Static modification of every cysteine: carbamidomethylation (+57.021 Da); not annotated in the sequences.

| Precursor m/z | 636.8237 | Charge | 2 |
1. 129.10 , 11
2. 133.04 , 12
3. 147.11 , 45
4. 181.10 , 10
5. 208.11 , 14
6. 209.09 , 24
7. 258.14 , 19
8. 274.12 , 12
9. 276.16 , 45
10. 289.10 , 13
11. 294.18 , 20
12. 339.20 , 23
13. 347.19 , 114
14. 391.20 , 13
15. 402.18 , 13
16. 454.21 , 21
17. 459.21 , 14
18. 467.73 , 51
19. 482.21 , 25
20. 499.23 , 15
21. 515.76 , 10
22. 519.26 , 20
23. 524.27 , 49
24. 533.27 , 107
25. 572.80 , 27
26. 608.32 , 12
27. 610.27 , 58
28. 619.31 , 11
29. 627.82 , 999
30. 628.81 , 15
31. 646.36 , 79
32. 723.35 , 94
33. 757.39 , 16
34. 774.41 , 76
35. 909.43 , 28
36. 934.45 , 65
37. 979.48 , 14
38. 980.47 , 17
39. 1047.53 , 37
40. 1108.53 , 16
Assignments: 147.11 -> y1; 276.16 -> y2; 347.19 -> y3; 533.27 -> y4; 646.36 -> y5; 774.41 -> y6; 934.45 -> y7; 467.73 -> y7^2; 1047.53 -> y8; 524.27 -> y8^2; 572.80 -> y9^2; 339.20 -> b3; 499.23 -> b4; 129.10 -> y1-H2O; 258.14 -> y2-H2O; 757.39 -> y6-NH3; 459.21 -> y7-NH3^2; 515.76 -> y8-NH3^2; 208.11 -> b2-H2O; 209.09 -> b2-NH3; 482.21 -> b4-NH3; 610.27 -> b5-NH3; 723.35 -> b6-NH3; 909.43 -> b7-NH3; 979.48 -> b8-H2O; 980.47 -> b8-NH3; 1108.53 -> b9-H2O; 627.82 -> p-H2O^2; 274.12 -> int LC; 289.10 -> int CQ; 402.18 -> int LCQ; 133.04 -> C(cam) immonium
Possible identities:
* QPLCQLWAEK | 99%
Modifications: only the fixed ones; Calculated monoisotopic mass: 1271.6332 Da; Mass error: -0.3 ppm; Share of listed intensity explained: 95%; Observed mass: 1271.633 Da

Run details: The spectra were recorded with HCD fragmentation. Source: synthetic peptides.